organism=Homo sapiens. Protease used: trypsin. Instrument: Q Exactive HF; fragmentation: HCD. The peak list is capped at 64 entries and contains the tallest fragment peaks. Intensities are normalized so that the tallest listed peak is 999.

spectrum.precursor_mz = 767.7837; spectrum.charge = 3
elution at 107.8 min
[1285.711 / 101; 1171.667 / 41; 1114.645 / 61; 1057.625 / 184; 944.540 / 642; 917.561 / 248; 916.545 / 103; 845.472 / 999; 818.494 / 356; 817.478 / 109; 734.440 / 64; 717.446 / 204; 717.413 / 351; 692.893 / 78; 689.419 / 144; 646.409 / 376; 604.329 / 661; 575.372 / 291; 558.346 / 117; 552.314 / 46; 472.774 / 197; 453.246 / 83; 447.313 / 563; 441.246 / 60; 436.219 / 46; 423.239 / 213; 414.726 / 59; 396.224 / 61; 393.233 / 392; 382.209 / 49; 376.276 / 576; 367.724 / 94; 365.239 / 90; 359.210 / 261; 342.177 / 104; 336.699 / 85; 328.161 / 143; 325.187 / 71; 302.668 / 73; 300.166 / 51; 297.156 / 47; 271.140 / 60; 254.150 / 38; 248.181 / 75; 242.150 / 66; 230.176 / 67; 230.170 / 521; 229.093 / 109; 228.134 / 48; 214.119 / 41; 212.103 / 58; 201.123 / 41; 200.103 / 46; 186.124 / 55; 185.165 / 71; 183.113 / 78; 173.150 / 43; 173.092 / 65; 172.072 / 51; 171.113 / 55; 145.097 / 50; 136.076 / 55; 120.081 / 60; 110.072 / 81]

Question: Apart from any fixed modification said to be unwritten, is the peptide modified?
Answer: Yes - a TMT 6/10/11-plex tag on the N-terminus and a TMT 6/10/11-plex tag on K18.

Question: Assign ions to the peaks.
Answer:
376.276	y1 +K[TMT6plex]
447.313	y2 +A
575.372	y3 +Q
646.409	y4 +A
717.446	y5 +A
818.494	y6 +T
917.561	y7 +V
393.233	b1 +[TMT6plex]-Y
604.329	b3 +PN
717.413	b4 +L
845.472	b5 +Q
944.540	b6 +V
1057.625	b7 +I
1114.645	b8 +G
1171.667	b9 +G
1285.711	b10 +N
558.346	y3-NH3
365.239	a1
689.419	a4
817.478	a5
916.545	a6
145.097	internal TA-CO
171.113	internal IG
172.072	internal GN
173.092	internal TA
183.113	internal VT-H2O
186.124	internal NV-CO
200.103	internal AQ
201.123	internal VT
212.103	internal PN
214.119	internal NV
228.134	internal NL
229.093	internal GGN
242.150	internal LQ
271.140	internal GNV
325.187	internal PNL
328.161	internal GGNV
342.177	internal IGGN
453.246	internal PNLQ
552.314	internal PNLQV
136.076	imm Y
230.170	intact tag

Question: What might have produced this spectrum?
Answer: [TMT6plex]-YPNLQVIGGNVVTAAQAK[TMT6plex] (prob. 99%)

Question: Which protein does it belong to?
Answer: Inosine-5'-monophosphate dehydrogenase 2 (IMPDH2, P12268), residues 294 to 311.

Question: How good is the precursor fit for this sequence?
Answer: Referenced to the computed m/z of 767.7825, the error is +1.5 ppm.

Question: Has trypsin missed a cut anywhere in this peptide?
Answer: None.